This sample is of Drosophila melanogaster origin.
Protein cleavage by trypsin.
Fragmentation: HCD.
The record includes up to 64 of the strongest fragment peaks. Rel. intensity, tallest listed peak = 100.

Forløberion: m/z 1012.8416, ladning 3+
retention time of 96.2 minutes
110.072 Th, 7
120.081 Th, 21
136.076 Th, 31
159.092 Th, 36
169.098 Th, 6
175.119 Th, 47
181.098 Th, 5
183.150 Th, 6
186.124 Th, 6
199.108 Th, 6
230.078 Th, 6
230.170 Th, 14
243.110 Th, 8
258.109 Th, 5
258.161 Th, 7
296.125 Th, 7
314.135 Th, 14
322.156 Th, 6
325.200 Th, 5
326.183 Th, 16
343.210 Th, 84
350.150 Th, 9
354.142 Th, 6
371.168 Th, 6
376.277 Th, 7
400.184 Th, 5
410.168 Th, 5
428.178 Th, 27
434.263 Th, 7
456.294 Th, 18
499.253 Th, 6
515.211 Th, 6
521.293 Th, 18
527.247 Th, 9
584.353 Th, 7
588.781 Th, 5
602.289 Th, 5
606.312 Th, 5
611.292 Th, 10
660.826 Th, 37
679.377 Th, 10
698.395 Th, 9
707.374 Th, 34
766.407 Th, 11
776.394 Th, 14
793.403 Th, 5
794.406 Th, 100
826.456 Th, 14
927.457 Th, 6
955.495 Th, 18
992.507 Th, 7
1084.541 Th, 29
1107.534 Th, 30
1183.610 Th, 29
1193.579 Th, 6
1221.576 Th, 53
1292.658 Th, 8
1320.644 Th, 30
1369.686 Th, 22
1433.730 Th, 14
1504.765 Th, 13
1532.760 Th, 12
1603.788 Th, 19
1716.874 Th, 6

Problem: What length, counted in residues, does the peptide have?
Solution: The peptide has 24 residues.

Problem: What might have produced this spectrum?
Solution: (tmt)-GFSWSPTDNVIAYWVEEQNQIPAR [0.99]

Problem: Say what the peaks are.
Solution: 794.406 is b5 | 343.210 is y3 | 1221.576 is b9 | 175.119 is y1 | 159.092 is immonium W | 707.374 is b4 | 136.076 is immonium Y | 1107.534 is b8 | 1320.644 is b10 | 1084.541 is y9 | 1183.610 is y10 | 428.178 is int(PTDN) | 1369.686 is y11 | 120.081 is immonium F | 1603.788 is y13 | 456.294 is y4 | 955.495 is y8 | 521.293 is b3 | 326.183 is y3-NH3 | 776.394 is b5-H2O | 826.456 is y7 | 230.170 is whole tag | 1433.730 is b11 | 314.135 is int(PTD) | 1504.765 is b12 | 1532.760 is y12 | 766.407 is a5 | 679.377 is a4 | 698.395 is y6 | 350.150 is int(YW) | 527.247 is int(PTDNV) | 1292.658 is a10 | 243.110 is int(QN) | 434.263 is b2 | 992.507 is b7 | 296.125 is int(PTD-H2O) | 584.353 is y5 | 1193.579 is a9 | 322.156 is int(YW-CO) | 1716.874 is y14 | 199.108 is int(PT) | 169.098 is int(PA) | 371.168 is int(QNQ) | 230.078 is int(DN) | 258.109 is int(EQ) | 325.200 is y3-H2O | 181.098 is int(PT-H2O)